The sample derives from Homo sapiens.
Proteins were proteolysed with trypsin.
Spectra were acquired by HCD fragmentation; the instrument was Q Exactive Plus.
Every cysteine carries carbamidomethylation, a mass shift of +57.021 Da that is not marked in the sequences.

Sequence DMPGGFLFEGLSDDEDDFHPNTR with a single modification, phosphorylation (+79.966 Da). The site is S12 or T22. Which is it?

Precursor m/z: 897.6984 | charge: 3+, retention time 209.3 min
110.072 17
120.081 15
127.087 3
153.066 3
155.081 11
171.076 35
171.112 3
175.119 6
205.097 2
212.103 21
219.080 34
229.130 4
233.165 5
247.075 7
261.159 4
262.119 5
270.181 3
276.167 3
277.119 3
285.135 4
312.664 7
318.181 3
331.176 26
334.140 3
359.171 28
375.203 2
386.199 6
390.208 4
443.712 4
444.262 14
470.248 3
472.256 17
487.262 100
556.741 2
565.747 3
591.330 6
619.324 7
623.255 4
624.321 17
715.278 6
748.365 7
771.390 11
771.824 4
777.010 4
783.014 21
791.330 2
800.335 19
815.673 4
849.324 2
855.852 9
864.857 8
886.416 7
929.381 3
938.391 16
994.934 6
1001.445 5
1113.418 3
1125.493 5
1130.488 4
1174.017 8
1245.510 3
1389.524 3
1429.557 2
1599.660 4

The site that agrees with y4 at 487.262, y5 at 624.321 and y6 at 771.390 is S12 and not T22. The answer is S12, corresponding to DMPGGFLFEGLS(+79.97)DDEDDFHPNTR.

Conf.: high, 99%
Ions assigned: 175.12 is y1, 276.17 is y2, 390.21 is y3, 487.26 is y4, 624.32 is y5, 312.66 is y5^2, 771.39 is y6, 386.20 is y6^2, 886.42 is y7, 443.71 is y7^2, 1001.45 is y8, 1130.49 is y9, 565.75 is y9^2, 1245.51 is y10, 623.26 is y10^2, 849.32 is y14^2, 815.67 is y21^3, 247.08 is b2, 556.74 is y9-H2O^2, 1429.56 is y12-H3PO4, 715.28 is y12-H3PO4^2, 771.82 is y13-H3PO4^2, 1599.66 is y14-H3PO4, 800.34 is y14-H3PO4^2, 864.86 is y15-H3PO4^2, 938.39 is y16-H3PO4^2, 994.93 is y17-H3PO4^2, 1125.49 is y20-H3PO4^2, 1174.02 is y21-H3PO4^2, 219.08 is a2, 127.09 is int(PG-CO), 155.08 is int(PG), 171.11 is int(GL), 205.10 is int(GF), 212.10 is int(PN), 233.17 is int(FL-CO), 261.16 is int(FL), 262.12 is int(GGF), 277.12 is int(FE), 285.14 is int(FH), 318.18 is int(GFL), 334.14 is int(FEG), 359.17 is int(PGGF), 375.20 is int(GGFL), 472.26 is int(PGGFL), 619.32 is int(PGGFLF), 110.07 is Imm-H, 120.08 is Imm-F